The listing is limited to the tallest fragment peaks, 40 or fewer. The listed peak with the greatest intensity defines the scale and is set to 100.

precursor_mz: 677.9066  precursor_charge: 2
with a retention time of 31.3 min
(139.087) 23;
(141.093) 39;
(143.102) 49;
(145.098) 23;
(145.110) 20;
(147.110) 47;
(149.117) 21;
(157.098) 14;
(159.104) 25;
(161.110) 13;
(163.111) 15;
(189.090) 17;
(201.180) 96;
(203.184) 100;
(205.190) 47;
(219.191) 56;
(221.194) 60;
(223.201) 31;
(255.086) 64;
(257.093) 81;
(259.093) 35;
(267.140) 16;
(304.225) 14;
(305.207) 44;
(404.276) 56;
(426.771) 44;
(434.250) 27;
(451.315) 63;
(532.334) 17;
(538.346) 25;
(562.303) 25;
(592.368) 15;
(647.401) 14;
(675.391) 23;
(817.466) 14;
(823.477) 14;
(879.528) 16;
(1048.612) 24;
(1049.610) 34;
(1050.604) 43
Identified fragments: 451.315: y1, 538.346: y2, 823.477: y5, 404.276: b1, 532.334: b2, 817.466: b5
Likeliest peptide: [iTRAQ8plex]-VQGLN[Deamidated]SK[iTRAQ8plex]
Reliability: 55%
Measured neutral mass: 1353.799 Da

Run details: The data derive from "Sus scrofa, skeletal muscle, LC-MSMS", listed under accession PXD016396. The sample comes from Sus scrofa domesticus. Experimental condition: run type: fraction series; strain: Duroc x Landrace x Large White crossbred; material: longissimus dorsi skeletal muscle; multiplexed diets: control (1.31% lysine), lysine deficiency (0.83% lysine), lysine rescue, pooled reference; fraction: 10. enzyme=trypsin. Precursors were fragmented using HCD; instrument: Orbitrap Fusion.